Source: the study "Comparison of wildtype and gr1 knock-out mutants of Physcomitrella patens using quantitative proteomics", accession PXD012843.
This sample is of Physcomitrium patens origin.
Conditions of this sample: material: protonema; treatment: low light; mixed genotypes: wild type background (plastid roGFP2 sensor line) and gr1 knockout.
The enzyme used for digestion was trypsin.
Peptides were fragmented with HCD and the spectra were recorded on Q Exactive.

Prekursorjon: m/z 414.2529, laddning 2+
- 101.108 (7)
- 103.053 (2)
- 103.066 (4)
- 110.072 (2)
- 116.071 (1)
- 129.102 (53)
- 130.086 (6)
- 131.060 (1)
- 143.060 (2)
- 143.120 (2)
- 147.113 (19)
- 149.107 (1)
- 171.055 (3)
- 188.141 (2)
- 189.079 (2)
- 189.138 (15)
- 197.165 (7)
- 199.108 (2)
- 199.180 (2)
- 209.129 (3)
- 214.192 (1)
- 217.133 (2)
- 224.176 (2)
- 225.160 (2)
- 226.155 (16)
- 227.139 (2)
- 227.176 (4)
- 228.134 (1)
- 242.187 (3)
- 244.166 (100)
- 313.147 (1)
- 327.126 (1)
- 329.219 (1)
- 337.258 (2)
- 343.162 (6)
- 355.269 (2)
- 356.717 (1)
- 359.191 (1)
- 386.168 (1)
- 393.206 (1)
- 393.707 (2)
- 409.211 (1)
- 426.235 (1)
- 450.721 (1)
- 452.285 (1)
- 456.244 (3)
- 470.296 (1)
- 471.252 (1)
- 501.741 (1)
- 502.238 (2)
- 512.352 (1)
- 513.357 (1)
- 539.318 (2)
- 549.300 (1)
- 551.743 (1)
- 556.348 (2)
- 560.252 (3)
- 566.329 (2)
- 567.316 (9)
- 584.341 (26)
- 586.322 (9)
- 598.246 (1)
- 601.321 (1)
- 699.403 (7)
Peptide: KLLNDPK, 99%
Modifications: none
Formula: C37H66N10O11
Share of listed intensity explained: 79%
Backbone bonds with an ion: 6 of 6
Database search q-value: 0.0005
From protein: Serine aminopeptidase S33 domain-containing protein (LOC112296038, A9U2A2)
Location: 188-194
Species: Physcomitrium patens
Residues the ladder does not order: none
Interpreted peaks: y2 = 244.17; y1-H2O = 129.10; b5 = 584.34; y1 = 147.11; b4-H2O^2+ = 226.16; b5-NH3 = 567.32; y5 = 586.32; y6 = 699.40; a1 = 101.11; y1-NH3 = 130.09; internal LND = 343.16; internal LL = 227.18; internal LLND = 456.24; b2 = 242.19; internal LL-CO = 199.18; b2-NH3 = 225.16; b2-H2O = 224.18; y2-NH3 = 227.14; b5-H2O = 566.33; b3-H2O = 337.26; a5 = 556.35; b3 = 355.27; b4-NH3 = 452.29; a2 = 214.19; y3 = 359.19; internal LN = 228.13